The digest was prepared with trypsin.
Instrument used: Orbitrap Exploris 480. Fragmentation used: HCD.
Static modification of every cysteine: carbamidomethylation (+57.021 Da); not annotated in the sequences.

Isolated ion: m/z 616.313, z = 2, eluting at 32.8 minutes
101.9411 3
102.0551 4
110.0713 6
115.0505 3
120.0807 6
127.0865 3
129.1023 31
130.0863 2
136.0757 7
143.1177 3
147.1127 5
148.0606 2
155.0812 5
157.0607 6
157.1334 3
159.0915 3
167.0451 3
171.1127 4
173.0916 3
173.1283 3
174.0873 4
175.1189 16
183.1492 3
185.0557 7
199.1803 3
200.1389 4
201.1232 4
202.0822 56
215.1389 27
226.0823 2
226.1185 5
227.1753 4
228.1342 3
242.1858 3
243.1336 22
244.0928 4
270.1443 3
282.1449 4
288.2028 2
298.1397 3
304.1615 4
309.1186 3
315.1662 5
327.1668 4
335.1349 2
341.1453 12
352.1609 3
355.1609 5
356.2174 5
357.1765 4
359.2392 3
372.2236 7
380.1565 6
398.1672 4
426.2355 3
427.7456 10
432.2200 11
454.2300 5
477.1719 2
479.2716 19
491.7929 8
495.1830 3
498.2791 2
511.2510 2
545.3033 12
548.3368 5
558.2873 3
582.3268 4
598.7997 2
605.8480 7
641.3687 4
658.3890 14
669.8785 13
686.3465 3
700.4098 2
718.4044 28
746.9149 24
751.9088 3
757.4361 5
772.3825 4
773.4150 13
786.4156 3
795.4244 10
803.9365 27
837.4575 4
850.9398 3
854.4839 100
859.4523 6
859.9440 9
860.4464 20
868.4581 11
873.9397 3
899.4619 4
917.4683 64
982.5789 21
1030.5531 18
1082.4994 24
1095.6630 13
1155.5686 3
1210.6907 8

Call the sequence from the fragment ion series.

Precursor neutral mass is 1230.611 Da (m/z 616.313, charge state 2+).

Starting from water plus a proton (19.018), the y series reads from the C-terminus:
y1 175.1189: +156.1011 = R
y2 304.1615: +129.0426 = E
y3 432.2200: +128.0585 = Q
y4 545.3033: +113.0833 = L/I
y5 658.3890: +113.0857 = L/I
y6 773.4150: +115.0260 = D
y7 860.4464: +87.0314 = S
y8 917.4683: +57.0219 = G
y9 1030.5531: +113.0848 = L/I
Last y ion to MH+: 201.07 = possibly N + S

b series, reading in from the N-terminus, initial value a proton (1.007):
b2 202.0822: +201.0749 = possibly N + S
b3 315.1662: +113.0840 = L/I

Result: {201.0749}LGSDLLQER, incomplete where a mass is shown. Read L as L or I.

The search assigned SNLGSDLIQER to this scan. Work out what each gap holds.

SN weighs 201.075, for the gap of 201.0749.
Calculated mass 1230.620 Da; observed 1230.611 Da.

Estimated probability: 90%
Assigned peaks: 175.1189 -> y1+, 304.1615 -> y2+, 432.2200 -> y3+, 545.3033 -> y4+, 658.3890 -> y5+, 773.4150 -> y6+, 860.4464 -> y7+, 917.4683 -> y8+, 1030.5531 -> y9+, 202.0822 -> b2+, 315.1662 -> b3+, 899.4619 -> y8-H2O+, 185.0557 -> b2-NH3+, 298.1397 -> b3-NH3+, 355.1609 -> b4-NH3+, 174.0873 -> a2+, 102.0551 -> imm(E)